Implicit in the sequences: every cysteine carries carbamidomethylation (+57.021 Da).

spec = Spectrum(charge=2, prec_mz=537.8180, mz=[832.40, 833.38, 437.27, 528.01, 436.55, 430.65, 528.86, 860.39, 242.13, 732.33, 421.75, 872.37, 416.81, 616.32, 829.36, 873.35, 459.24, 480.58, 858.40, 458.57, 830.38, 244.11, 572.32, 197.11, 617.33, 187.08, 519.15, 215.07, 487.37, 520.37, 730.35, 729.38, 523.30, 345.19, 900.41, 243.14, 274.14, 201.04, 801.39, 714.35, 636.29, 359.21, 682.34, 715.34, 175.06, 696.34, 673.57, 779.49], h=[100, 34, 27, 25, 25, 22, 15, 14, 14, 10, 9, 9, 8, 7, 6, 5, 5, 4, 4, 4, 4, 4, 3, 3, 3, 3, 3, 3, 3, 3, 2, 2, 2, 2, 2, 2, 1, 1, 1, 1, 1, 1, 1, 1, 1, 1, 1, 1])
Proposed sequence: [Delta:H(2)C(2)]-YVAKELAVR
Estimated confidence: 35%
Lower-ranked matches: -
Precursor neutral mass: 1073.621 Da
Assignments: b6 730.35

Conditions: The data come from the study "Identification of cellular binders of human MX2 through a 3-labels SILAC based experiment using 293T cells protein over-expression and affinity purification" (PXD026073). Sample source (organism): Homo sapiens. Sample details: strain: 293T; material: cell lysate; extract: streptavidin affinity purification. Digestion protease: trypsin. Spectra were acquired on LTQ Orbitrap Velos. Low-resolution MS/MS; allow 0.5 m/z on fragment masses.